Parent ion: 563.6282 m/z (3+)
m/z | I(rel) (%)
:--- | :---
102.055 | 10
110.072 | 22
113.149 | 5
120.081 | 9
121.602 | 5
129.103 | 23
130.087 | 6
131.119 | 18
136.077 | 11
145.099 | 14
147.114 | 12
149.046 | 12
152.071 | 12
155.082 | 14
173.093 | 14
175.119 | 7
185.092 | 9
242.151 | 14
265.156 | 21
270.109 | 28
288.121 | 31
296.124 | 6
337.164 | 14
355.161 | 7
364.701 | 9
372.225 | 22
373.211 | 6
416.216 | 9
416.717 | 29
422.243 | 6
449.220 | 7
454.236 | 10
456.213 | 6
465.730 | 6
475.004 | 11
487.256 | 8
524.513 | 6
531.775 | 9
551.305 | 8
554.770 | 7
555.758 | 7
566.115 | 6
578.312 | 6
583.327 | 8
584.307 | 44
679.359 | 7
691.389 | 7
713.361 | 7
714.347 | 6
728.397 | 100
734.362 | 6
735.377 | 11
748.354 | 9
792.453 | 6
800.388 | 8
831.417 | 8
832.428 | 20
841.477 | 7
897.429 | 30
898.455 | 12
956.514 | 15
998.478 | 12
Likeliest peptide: LQAQHLTPSEPN[+0.9840]AGPK
Match confidence: high
Formula: C73H117N21O25 | Error: +5.8 ppm | Matched intensity: 31% | Cleavages seen: 9 of 15 | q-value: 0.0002 | Source protein: Succinate/fumarate mitochondrial transporter (SFC1, P33303) | Location: 139-154 | Taxon: Saccharomyces cerevisiae | Stretches of unproven order: L1-Q2, A3-H5, S9-E10, A13-P15
What each peak is: 102.055 imm. E; 110.072 imm. H; 129.103 y1-H2O; 130.087 y1-NH3; 147.114 y1; 242.151 b2; 337.164 int(AQH); 372.225 y4; 449.220 y9 2+; 487.256 y5; 578.312 b5; 584.307 y6; 691.389 b6; 714.347 b14-H2O 2+; 800.388 y8; 897.429 y9; 998.478 y10

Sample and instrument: The sample originates from Saccharomyces cerevisiae. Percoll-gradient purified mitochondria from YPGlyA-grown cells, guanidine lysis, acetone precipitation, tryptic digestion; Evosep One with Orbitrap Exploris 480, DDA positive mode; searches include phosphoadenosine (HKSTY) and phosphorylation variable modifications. Conditions of this sample: material: mitochondria; genotype: wild type; method: Orbitrap Exploris 480, DDA positive mode. Digestion of the proteins employed trypsin. MS2 fragmentation method: HCD.